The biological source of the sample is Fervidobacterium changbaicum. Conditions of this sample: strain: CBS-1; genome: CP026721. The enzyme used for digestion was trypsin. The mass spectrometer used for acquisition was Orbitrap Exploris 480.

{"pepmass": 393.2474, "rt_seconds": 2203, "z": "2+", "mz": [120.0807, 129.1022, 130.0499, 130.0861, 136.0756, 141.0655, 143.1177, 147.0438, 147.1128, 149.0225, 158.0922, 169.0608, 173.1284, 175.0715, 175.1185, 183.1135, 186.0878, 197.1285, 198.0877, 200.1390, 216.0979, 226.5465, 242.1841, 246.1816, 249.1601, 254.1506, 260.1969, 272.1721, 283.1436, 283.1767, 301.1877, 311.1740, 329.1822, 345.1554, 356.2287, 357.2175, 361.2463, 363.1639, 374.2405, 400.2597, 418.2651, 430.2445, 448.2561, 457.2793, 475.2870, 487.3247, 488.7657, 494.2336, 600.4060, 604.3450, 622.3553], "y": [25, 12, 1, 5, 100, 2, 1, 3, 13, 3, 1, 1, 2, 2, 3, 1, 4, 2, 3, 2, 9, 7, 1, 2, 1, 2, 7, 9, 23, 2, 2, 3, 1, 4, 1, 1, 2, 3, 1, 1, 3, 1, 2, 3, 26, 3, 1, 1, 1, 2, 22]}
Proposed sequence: ANILQVK
Confidence in the match: confident
Alternatives: none
Modifications: none | Molecular formula: C35H64N10O10 | Calculated mass: 784.4807 Da | Explained intensity: 20% | Backbone bonds with an ion: 5 of 6 | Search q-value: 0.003 | Protein match: ABC transporter permease (CBS1_10005, A0ABX5QUZ5) | Position in protein: 180-186 | Measured neutral mass: 784.480 Da | Order not fixed by the main ion series: A1-N2
Fragment ions: y1-H2O = 129.1022 | y1-NH3 = 130.0861 | y1 = 147.1128 | a2 = 158.0922 | b2-NH3 = 169.0608 | b2 = 186.0878 | y2 = 246.1816 | y3-H2O = 356.2287 | y3-NH3 = 357.2175 | y3 = 374.2405 | y4 = 487.3247 | y5 = 600.4060 | b6-NH3 = 622.3553